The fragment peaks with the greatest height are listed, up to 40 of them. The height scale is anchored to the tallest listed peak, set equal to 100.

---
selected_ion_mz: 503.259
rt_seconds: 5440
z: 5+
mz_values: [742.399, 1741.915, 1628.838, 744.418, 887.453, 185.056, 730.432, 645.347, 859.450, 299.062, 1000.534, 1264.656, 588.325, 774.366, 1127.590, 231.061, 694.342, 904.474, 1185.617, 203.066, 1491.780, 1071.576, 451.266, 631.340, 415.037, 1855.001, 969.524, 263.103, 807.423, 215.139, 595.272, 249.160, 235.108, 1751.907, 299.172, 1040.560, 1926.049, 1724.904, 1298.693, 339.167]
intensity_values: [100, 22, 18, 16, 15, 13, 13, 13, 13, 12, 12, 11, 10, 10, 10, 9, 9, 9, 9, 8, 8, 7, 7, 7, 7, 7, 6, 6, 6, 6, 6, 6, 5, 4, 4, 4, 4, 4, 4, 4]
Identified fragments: y3 +LYR = 451.266 | y4 +H = 588.325 | y5 +G = 645.347 | y6 +P = 742.399 | y8 +NI = 969.524 | y9 +A = 1040.560 | y10 +S = 1127.590 | y11 +H = 1264.656 | y13 +NI = 1491.780 | y14 +H = 1628.838 | y15 +L = 1741.915 | y16 +L = 1855.001 | y17 +A = 1926.049 | b2 +DD = 231.061 | y15-NH3 = 1724.904 | a2 = 203.066 | LNA internal = 299.172
Peptide matches:
- DDELNALLHNIHSANIPGHLYR | confident, 99%
Modifications: none | Chemical formula: C110H170N34O34 | Theoretical neutral mass: 2511.2619 Da | Matched intensity: 55% | Bonds covered: 14 of 21 | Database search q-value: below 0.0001 | Source protein: Fatty acid synthase (g.38084, A0A1B6FRX1) | Observed mass: 2511.259 Da

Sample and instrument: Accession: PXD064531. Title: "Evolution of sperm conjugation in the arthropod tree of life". The sample: organism: Cuerna striata; material: spermatostyles (pooled from several males); extract: SDS-PAGE gel slice, in-gel tryptic digest; fraction: gel slice 2. Proteins were proteolysed with trypsin. Instrument of acquisition: Orbitrap Fusion Lumos.